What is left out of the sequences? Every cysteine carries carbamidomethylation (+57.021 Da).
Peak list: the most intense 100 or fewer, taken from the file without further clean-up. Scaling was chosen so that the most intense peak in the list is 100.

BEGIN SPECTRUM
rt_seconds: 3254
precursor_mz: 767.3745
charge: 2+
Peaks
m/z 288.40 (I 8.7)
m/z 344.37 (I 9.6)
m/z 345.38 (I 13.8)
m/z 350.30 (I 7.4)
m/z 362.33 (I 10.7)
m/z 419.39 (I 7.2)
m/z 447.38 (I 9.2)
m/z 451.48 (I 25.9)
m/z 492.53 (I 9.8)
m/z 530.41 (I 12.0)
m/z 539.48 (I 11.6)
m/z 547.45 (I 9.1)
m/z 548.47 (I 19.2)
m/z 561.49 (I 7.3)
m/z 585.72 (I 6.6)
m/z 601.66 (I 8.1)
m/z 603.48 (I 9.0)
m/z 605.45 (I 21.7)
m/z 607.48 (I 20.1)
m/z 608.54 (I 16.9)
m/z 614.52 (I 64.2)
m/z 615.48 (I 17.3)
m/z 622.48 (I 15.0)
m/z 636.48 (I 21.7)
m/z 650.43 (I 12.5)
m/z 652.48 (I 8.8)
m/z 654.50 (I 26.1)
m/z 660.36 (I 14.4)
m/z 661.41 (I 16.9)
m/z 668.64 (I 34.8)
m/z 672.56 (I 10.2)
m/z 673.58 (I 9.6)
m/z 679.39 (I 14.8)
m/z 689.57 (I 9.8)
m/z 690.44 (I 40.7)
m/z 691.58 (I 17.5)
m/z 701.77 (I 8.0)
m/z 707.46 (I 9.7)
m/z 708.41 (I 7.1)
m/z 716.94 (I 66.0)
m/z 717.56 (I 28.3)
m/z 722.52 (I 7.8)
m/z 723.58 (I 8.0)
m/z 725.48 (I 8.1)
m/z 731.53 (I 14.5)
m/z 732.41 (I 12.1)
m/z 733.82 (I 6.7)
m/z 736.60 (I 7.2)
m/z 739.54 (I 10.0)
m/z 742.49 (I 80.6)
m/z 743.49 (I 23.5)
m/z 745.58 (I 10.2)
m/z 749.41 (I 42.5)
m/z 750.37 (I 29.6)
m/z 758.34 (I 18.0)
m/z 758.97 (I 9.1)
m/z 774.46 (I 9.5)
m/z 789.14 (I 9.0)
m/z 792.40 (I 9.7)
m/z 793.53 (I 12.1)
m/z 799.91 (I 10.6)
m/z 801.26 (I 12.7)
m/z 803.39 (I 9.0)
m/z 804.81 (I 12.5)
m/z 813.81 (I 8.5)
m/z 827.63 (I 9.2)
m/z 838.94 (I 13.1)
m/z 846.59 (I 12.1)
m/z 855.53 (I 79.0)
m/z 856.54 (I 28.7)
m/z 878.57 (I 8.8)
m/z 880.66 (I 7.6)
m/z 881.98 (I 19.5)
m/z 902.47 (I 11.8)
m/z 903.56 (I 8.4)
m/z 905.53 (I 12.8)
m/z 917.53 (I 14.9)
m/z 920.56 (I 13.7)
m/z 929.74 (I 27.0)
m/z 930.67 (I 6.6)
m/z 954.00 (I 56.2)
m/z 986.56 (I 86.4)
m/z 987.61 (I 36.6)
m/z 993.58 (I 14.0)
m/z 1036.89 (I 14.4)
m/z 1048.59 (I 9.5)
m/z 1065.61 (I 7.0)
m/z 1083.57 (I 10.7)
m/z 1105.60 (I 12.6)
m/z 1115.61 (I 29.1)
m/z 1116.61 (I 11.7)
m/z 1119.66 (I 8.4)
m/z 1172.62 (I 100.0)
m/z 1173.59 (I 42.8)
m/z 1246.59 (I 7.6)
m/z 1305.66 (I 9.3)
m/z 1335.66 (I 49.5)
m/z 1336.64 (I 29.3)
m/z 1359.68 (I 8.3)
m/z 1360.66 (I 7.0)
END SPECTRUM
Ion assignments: y2 +LR 288.40 | y4 +YY 614.52 | y5 +Q 742.49 | y6 +L 855.53 | y7 +M 986.56 | y8 +E 1115.61 | y9 +G 1172.62 | y10 +Y 1335.66 | y10++ 668.64 | y11++ +P 716.94 | b3 +TPY 362.33 | b6 +GEM 679.39 | b7 +L 792.40 | b8 +Q 920.56 | b9 +Y 1083.57 | b10 +Y 1246.59 | b11 +L 1359.68 | b6-H2O 661.41 | b7-H2O 774.46 | b8-H2O 902.47 | b9-H2O 1065.61 | precursor-H2O++ 758.34 | y4 iso1 615.48 | y5 iso1 743.49 | y6 iso1 856.54 | b8-H2O iso1 903.56 | y7 iso1 987.61 | y8 iso1 1116.61 | y9 iso1 1173.59 | y10 iso1 1336.64 | b11 iso1 1360.66
Putative peptide: TPYGEMLQYYLR, probability 99%
Modifications: none
Formula: C71H104N16O20S
Calculated mass: 1532.7334 Da
Precursor error: +0.7 ppm
Explained intensity: 50%
Residues the ladder does not order: none

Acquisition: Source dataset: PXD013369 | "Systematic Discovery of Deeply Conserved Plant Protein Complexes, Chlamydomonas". The analysed material came from Chlamydomonas reinhardtii. Sample conditions: run type: fraction series; material: whole cells; fraction: 50. Peptides were produced with trypsin as the protease. Acquired with CID fragmentation. Fragment tolerance: 0.5 m/z.